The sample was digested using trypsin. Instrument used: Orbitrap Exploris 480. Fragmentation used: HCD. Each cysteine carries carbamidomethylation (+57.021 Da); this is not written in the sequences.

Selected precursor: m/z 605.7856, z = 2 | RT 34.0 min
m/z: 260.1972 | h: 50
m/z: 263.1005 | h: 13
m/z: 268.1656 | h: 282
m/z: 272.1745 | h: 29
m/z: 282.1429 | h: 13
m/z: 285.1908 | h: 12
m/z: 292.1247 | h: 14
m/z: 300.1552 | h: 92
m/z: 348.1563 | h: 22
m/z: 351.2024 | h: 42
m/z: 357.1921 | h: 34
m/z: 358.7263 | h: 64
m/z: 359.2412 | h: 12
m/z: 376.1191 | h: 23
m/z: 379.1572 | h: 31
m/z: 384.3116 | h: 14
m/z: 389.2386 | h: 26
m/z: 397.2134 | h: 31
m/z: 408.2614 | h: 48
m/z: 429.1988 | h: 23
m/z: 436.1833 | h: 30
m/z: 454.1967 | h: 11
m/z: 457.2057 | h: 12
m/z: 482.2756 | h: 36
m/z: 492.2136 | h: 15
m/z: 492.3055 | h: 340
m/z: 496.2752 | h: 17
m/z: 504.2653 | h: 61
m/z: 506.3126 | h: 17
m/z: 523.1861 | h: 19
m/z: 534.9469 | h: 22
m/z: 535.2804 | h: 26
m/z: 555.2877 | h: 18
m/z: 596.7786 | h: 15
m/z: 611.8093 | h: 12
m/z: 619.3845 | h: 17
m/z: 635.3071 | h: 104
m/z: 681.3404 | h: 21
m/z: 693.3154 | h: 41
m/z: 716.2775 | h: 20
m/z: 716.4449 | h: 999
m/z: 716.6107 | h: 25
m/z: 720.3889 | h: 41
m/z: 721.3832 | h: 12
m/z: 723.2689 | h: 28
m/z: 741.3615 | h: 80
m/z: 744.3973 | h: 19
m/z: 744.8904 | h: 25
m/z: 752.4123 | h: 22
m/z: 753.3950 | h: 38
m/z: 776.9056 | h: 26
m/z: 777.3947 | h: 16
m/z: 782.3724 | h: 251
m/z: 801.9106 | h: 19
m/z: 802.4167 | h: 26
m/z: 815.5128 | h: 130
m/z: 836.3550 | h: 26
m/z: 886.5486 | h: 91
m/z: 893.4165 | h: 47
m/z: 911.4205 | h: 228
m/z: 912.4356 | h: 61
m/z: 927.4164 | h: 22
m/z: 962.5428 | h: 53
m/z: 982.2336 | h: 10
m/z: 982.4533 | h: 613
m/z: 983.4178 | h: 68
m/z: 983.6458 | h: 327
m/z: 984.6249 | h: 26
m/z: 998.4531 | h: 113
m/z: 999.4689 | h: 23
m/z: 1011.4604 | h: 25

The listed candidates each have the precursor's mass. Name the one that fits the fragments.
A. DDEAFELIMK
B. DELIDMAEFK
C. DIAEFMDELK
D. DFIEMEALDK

Pick C, DIAEFMDELK. Matched ions (b and y): 0 for A, 0 for B, 9 for C and 2 for D.

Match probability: 99%
Assigned peaks: 260.1972 is y2; 282.1429 is b3-H2O; 300.1552 is b3; 348.1563 is internal AEF; 376.1191 is internal MDE; 389.2386 is y3; 429.1988 is b4; 504.2653 is y4; 523.1861 is internal EFMD; 596.7786 is p-H2O++; 635.3071 is y5; 782.3724 is y6; 911.4205 is y7; 982.4533 is y8
Likely interfering peptide: VEPAVPLFAIR/2 at m/z 606.36, with 359.2412 is y3; 496.2752 is b5; 716.4449 is y6; 815.5128 is y7; 886.5486 is y8